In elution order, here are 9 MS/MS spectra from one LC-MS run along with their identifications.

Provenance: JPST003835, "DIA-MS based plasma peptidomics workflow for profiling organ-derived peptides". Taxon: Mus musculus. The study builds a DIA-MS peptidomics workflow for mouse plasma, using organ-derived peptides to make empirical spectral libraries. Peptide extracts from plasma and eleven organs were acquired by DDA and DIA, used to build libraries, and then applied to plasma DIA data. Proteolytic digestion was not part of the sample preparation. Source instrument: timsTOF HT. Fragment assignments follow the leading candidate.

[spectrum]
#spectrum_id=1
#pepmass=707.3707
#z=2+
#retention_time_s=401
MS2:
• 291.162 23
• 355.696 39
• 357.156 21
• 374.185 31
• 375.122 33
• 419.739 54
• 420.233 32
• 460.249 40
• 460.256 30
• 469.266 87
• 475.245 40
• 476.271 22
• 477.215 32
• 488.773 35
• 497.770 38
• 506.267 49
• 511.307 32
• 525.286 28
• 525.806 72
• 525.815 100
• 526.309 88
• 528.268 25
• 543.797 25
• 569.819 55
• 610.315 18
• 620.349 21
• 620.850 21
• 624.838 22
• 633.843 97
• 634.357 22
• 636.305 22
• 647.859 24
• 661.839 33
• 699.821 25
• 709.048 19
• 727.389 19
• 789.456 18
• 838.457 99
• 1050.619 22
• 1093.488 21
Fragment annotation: b7 838.457 | b11(2+) 633.843 | b9(2+) iso1 526.309 | b8(2+) 469.266 | b9(2+) 525.806 | y4 477.215 | b8-H2O(2+) 460.256 | b9 1050.619 | b11-H2O(2+) 624.838
Best match: SREVHTKVISEE
Match probability: 90%
Lower-ranked matches: nothing close
Calculated mass: 1412.7260 Da
Bonds covered: 4 of 11
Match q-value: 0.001
Measured neutral mass: 1412.727 Da
Residues the ladder does not order: S1-K7, S10-E11

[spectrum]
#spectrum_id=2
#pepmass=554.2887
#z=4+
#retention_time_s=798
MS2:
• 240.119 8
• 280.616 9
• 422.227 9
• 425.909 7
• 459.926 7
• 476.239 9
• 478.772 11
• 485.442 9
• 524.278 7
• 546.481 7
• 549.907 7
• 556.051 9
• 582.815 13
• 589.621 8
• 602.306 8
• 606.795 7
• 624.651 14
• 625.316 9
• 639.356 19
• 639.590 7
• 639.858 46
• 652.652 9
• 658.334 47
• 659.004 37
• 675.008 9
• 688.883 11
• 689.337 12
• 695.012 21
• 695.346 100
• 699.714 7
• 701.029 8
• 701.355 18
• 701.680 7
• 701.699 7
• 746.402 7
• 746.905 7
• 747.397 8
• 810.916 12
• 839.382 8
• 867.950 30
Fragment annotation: y16(3+) 658.334 | y14(2+) 867.950 | y10(2+) 639.356 | y15(3+) 624.651 | y9(2+) 582.815 | y13(2+) 810.916 | y11(2+) 688.883 | y17(3+) 701.029 | y12(2+) iso1 746.905 | y12(2+) 746.402
Best match: IQTHNEDVLEYKRRNGLE
Match probability: 99%
Lower-ranked matches: nothing close
Calculated mass: 2213.1189 Da
Bonds covered: 9 of 17
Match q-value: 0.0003
Measured neutral mass: 2213.126 Da
Residues the ladder does not order: E10-E18

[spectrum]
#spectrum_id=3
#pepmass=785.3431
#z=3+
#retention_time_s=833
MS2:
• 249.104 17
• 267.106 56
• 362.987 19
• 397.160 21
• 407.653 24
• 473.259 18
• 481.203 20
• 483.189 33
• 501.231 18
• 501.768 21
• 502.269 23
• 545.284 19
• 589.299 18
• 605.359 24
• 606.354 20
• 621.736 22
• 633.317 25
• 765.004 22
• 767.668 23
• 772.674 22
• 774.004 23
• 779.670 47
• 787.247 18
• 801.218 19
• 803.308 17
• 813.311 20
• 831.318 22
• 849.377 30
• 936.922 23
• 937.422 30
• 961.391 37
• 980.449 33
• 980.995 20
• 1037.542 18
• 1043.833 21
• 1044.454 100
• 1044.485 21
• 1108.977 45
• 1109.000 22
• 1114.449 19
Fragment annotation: y20(2+) 1044.454 | b2 267.106 | precursor-NH3(3+) 779.670 | y21(2+) 1108.977 | b4 483.189 | y16(2+) 849.377 | y9(2+) iso1 502.269 | b8 831.318 | y9(2+) 501.768 | b8-H2O 813.311 | y10(2+) 545.284 | y8(2+) 473.259
Best match: HEESSSSSEMSSSGGHFGLKMR
Match probability: 90%
Lower-ranked matches: nothing close
Calculated mass: 2353.0063 Da
Bonds covered: 8 of 21
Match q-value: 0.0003
Measured neutral mass: 2353.007 Da
Residues the ladder does not order: E3-S4, E9-S12, G15-R22

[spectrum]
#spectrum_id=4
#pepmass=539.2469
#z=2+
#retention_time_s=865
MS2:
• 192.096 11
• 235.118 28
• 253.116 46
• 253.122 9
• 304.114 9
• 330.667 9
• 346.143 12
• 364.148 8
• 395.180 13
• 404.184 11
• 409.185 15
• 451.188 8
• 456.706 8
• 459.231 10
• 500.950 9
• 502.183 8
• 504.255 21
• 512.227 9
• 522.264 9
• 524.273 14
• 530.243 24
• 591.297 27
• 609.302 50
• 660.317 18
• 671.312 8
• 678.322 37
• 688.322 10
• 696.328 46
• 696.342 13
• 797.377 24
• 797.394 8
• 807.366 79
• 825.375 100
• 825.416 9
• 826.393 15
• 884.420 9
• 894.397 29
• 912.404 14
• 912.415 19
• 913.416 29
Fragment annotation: b8 825.375 | b8-H2O 807.366 | b6 609.302 | b7 696.328 | y2 253.116 | b7-H2O 678.322 | b9-H2O 894.397 | b2 235.118 | b6-H2O 591.297 | a8 797.377 | precursor-H2O(2+) 530.243 | b5-H2O 504.255 | b4 409.185 | b9 912.404 | b8-H2O(2+) 404.184 | b5 522.264 | internal-SSE 304.114 | b9(2+) 456.706 | y3-H2O 364.148 | y4-H2O 451.188
Best match: HPSSISSESF
Match probability: 99%
Lower-ranked matches: nothing close
Calculated mass: 1076.4775 Da
Bonds covered: 7 of 9
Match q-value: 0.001
Measured neutral mass: 1076.479 Da
Residues the ladder does not order: H1-P2

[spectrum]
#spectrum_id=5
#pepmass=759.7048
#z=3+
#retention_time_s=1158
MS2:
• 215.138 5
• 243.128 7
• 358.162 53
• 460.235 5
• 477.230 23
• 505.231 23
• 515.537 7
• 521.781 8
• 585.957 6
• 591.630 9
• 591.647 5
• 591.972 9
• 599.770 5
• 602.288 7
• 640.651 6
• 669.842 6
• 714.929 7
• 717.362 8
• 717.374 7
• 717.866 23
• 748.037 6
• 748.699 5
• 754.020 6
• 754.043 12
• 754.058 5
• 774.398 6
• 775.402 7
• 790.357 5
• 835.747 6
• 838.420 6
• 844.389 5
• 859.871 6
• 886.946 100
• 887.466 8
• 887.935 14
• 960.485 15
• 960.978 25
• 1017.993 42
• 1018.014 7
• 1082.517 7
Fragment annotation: y17(2+) 886.946 | b3 358.162 | y19(2+) 1017.993 | b4 505.231 | y18(2+) 960.485 | y14(2+) 717.362 | b5 602.288 | y20(2+) 1082.517 | y15(2+) 774.398 | y16(2+) 838.420 | b7 844.389 | a2 215.138
Best match: LEDFPQNPGTHPLARANTNNA
Match probability: 90%
Lower-ranked matches: nothing close
Calculated mass: 2276.0934 Da
Bonds covered: 7 of 20
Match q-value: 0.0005
Measured neutral mass: 2276.093 Da
Residues the ladder does not order: P8-A21

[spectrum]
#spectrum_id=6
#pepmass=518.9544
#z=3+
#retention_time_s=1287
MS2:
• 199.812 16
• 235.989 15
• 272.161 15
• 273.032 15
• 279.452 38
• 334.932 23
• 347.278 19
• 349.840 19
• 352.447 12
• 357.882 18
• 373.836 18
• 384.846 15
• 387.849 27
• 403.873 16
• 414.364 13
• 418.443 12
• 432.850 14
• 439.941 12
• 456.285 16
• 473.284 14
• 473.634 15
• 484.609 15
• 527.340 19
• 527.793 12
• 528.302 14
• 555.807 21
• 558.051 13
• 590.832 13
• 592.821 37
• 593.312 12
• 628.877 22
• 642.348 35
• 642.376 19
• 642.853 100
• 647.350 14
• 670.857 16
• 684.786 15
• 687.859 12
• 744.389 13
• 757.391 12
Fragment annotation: b10(2+) 592.821 | b11(2+) 642.348 | y3 272.161 | b9(2+) 528.302 | b6 757.391
Best match: RETLEQAKVEVPVG
Match probability: 90%
Lower-ranked matches: nothing close
Calculated mass: 1553.8413 Da
Bonds covered: 4 of 13
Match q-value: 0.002
Measured neutral mass: 1553.841 Da
Residues the ladder does not order: R1-Q6, A7-V9, P12-G14

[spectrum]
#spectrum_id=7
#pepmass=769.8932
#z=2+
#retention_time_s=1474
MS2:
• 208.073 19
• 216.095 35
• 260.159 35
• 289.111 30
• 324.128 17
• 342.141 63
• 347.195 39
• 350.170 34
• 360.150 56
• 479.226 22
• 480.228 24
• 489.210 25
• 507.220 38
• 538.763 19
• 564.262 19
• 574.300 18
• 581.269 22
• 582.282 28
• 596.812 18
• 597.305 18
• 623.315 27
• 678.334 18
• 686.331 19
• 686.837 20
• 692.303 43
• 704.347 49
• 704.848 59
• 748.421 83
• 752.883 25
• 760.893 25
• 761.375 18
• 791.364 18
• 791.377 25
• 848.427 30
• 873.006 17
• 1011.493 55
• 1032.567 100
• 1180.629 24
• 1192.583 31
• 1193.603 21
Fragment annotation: y10 1032.567 | y7 748.421 | b5-H2O 342.141 | b15(2+) iso1 704.848 | b5 360.150 | b15(2+) 704.347 | b8 692.303 | y3 347.195 | b6 507.220 | y2 260.159 | b13 1192.583 | b4 289.111 | b6-H2O 489.210 | precursor-H2O(2+) 760.893 | a6 479.226 | b12-NH3(2+) 538.763 | b13(2+) 596.812 | precursor-NH3(2+) 761.375 | b9 791.364
Best match: SGGSAFGQVKSSVSQI
Match probability: 99%
Lower-ranked matches: nothing close
Calculated mass: 1537.7736 Da
Bonds covered: 8 of 15
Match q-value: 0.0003
Measured neutral mass: 1537.772 Da
Residues the ladder does not order: S1-S4, G7-Q8, K10-V13

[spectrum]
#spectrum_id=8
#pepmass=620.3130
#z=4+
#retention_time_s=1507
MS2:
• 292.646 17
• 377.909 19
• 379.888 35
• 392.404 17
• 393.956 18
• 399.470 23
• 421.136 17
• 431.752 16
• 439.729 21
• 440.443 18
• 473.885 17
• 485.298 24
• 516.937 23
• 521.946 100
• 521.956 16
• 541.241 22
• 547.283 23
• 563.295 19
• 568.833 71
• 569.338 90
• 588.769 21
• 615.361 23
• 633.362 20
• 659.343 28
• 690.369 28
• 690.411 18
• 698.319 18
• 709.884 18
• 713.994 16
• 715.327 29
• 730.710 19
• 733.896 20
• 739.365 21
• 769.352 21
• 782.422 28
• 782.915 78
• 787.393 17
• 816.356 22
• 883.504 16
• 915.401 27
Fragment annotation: y14(3+) 521.946 | y10(2+) iso1 569.338 | y10(2+) 568.833 | b6 715.327 | y12(2+) 690.369 | y14(2+) 782.422 | b8 915.401 | b7-NH3 769.352 | y11(2+) 633.362 | y13(2+) 733.896
Best match: QPMQVMAEPSNEPAPALFHKKQ
Match probability: 90%
Lower-ranked matches: nothing close
Calculated mass: 2477.2195 Da
Bonds covered: 6 of 21
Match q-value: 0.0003
Measured neutral mass: 2477.223 Da
Residues the ladder does not order: Q1-M6, A7-E8, P13-Q22

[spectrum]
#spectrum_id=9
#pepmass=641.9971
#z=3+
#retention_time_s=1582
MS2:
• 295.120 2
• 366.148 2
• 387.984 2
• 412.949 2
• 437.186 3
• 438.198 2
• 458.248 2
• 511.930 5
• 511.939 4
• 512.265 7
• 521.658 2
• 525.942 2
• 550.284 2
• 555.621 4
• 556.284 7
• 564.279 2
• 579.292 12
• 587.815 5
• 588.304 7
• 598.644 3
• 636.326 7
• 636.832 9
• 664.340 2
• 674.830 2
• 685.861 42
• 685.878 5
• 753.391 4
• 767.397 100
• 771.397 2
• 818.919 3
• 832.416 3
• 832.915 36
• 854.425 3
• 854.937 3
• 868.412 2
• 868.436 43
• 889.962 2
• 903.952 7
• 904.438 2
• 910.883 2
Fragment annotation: b15(2+) 767.397 | b17(2+) 868.436 | b14(2+) 685.861 | b16(2+) 832.915 | b12-NH3(2+) 579.292 | b13(2+) iso1 636.832 | b13(2+) 636.326 | b18(2+) 903.952 | internal-YMAA 437.186 | internal-YMA 366.148
Best match: KGNYAERVGAGAPVYMAAV
Match probability: 90%
Lower-ranked matches: nothing close
Calculated mass: 1922.9673 Da
Bonds covered: 6 of 18
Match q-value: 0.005
Measured neutral mass: 1922.969 Da
Residues the ladder does not order: K1-P13